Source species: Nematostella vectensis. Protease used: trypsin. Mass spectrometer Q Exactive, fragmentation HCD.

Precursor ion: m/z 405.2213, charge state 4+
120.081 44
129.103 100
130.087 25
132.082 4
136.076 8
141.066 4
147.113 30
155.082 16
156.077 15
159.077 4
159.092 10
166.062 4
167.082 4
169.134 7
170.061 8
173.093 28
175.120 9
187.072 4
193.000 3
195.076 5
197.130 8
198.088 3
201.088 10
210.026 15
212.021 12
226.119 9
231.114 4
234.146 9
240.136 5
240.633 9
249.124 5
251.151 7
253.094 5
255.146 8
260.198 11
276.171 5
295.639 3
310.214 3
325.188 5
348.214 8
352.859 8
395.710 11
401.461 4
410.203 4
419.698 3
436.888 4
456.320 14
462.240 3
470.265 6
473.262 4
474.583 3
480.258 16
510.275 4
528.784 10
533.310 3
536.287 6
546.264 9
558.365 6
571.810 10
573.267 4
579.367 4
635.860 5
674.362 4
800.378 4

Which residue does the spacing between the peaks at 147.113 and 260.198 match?
Subtraction gives 113.085, which matches the residue mass of leucine or isoleucine (L/I) (113.084).

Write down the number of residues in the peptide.
14 amino acid residues.

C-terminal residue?
Lysine, i.e. K.

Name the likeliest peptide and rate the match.
AEFKADQEDKPVLK
Confidence: near certain

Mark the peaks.
Imm-F (120.081) | y1-H2O (129.103) | y1-NH3 (130.087) | y1 (147.113) | a2 (173.093) | b2 (201.088) | y2 (260.198) | int(PVL) (310.214) | y4 (456.320) | int(FKAD) (462.240) | y8-NH3++ (470.265) | y12+++ (473.262) | y9++ (536.287) | y10++ (571.810) | y11++ (635.860)

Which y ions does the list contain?
y1, y2, y4, y9, y10, y11 and y12.